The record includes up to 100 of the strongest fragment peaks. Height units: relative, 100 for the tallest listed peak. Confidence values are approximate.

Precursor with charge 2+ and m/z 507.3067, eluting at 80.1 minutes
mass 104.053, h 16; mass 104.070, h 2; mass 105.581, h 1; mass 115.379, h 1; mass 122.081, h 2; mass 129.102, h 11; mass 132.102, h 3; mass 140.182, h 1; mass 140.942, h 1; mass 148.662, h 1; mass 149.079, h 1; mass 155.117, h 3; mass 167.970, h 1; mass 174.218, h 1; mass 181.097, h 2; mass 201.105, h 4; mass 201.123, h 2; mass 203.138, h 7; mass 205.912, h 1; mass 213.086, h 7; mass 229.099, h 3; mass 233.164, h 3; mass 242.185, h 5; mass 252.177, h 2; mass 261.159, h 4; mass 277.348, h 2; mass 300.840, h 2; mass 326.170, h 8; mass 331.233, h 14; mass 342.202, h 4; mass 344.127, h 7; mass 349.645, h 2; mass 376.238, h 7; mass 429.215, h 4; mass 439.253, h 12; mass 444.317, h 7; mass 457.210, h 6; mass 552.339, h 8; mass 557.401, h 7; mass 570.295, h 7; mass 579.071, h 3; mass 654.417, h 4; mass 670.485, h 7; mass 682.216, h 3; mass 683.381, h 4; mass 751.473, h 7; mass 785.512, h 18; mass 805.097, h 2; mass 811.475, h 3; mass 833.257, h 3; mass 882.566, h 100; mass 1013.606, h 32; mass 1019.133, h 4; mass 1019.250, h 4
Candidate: MPDIIIKAL (confident)
Mods: none | Elemental formula: C47H84N10O12S | Calculated monoisotopic mass: 1012.5991 Da | Error: -0.2 ppm | Share of listed intensity explained: 78% | Bonds covered: 8 of 8 | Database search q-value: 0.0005 | From protein: Tuberin (TSC2, P49815) | Position in protein: 815-823 | Protein's organism: Homo sapiens
Annotation:
132.102	y1
203.138	y2
331.233	y3
444.317	y4
557.401	y5
670.485	y6
785.512	y7
882.566	y8
229.099	b2
344.127	b3
457.210	b4
570.295	b5
683.381	b6
811.475	b7
201.105	a2
429.215	a4
1013.606	parent
213.086	internal-PD
242.185	internal-IK
326.170	internal-PDI
342.202	internal-DII
439.253	internal-PDII
552.339	internal-PDIII
104.053	M immonium

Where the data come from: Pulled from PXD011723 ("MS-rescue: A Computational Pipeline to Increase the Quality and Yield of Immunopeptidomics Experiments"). Source species: Homo sapiens. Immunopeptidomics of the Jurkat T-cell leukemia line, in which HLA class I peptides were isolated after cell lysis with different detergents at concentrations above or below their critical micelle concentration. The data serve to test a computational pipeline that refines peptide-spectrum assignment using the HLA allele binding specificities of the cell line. Prep note: protease digestion skipped. The measurements were made on Orbitrap Fusion Lumos.